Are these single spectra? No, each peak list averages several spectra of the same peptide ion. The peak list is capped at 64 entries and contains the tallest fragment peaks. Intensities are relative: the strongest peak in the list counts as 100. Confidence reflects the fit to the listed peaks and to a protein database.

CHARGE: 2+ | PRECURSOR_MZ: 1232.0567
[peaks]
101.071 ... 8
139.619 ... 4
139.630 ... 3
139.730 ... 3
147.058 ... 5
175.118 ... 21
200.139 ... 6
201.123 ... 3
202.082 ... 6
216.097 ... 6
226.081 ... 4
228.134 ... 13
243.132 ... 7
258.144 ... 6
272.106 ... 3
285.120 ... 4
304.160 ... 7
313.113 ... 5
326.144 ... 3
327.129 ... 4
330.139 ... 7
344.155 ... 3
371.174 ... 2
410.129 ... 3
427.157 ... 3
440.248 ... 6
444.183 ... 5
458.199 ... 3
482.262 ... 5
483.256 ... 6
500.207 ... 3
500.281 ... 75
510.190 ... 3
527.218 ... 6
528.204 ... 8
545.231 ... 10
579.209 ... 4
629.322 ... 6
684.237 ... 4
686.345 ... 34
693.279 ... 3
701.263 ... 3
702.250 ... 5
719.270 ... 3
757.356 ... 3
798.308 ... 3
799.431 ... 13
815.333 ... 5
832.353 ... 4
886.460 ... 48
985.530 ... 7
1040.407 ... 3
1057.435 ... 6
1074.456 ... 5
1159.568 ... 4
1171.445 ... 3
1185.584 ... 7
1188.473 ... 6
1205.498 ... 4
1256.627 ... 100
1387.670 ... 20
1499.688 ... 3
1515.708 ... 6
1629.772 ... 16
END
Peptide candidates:
- SNQNTC(pam)INQM(ox)PC(cam)VSLGEPVER (0.60)
- SNQNTC(pam)INQMP(ox)C(cam)VSLGEPVER (0.35)
Taxon: Escherichia coli
Annotated peaks, assuming the first: 101.071 = imm Q, 175.118 = y1, 200.139 = int IN-CO, 201.123 = int SL, 202.082 = b2, 216.097 = int NT, 228.134 = int IN, 258.144 = int SLG, 304.160 = y2, 313.113 = b3-NH3, 326.144 = int QNT-H2O, 330.139 = b3, 344.155 = int QNT, 427.157 = b4-NH3, 444.183 = b4, 458.199 = int NQNT, 483.256 = y4-NH3, 500.281 = y4, 527.218 = b5-H2O, 528.204 = b5-NH3, 545.231 = b5, 629.322 = y5, 686.345 = y6, 701.263 = b6-H2O, 702.250 = b6-NH3, 719.270 = b6, 799.431 = y7, 815.333 = b7-NH3, 832.353 = b7, 886.460 = y8, 985.530 = y9, 1057.435 = b9-NH3, 1074.456 = b9, 1499.688 = y13-H2O

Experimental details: Species of origin: Escherichia coli. Note that fragmentation was by HCD.